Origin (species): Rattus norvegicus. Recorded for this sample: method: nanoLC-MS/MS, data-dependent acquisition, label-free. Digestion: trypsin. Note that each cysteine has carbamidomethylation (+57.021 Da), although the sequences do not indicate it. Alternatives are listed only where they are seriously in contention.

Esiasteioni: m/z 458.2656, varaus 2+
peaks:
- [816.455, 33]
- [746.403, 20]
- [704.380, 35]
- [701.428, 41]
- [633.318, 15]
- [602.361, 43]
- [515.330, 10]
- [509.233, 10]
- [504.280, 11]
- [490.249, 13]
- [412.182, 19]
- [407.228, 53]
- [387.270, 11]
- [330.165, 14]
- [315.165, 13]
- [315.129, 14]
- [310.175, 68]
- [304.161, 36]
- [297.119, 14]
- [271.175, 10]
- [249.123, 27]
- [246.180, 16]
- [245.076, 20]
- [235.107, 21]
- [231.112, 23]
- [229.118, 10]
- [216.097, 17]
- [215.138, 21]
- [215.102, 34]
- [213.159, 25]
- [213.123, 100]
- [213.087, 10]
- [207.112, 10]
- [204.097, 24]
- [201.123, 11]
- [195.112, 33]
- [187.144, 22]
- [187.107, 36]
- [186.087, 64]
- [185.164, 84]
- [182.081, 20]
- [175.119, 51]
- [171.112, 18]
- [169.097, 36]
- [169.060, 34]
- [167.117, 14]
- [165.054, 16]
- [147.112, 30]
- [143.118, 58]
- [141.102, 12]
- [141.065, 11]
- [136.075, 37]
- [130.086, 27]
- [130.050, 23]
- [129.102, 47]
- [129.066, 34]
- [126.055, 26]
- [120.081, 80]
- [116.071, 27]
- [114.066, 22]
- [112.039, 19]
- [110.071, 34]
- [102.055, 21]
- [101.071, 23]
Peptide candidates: {"VDVSQVIR": 0.90}
Elemental formula: C39H70N12O13; Theoretical neutral mass: 914.5185 Da; Precursor error: -2.1 ppm; Intensity explained: 16%; Bonds covered: 6 of 7; Source protein: Glutathione hydrolase 1 proenzyme (Ggt1, P07314); Residues: 335-342; Organism: Rattus norvegicus; Peptide ends: one end was not made by the enzyme; Residues whose order the peaks leave open: V6-I7
Ions assigned: {"y1": 175.12, "y5": 602.36, "y6": 701.43, "a2": 187.11, "b2": 215.10, "y7": 816.46, "imm Q": 101.07, "y3": 387.27, "y2-NH3": 271.18, "y4": 515.33}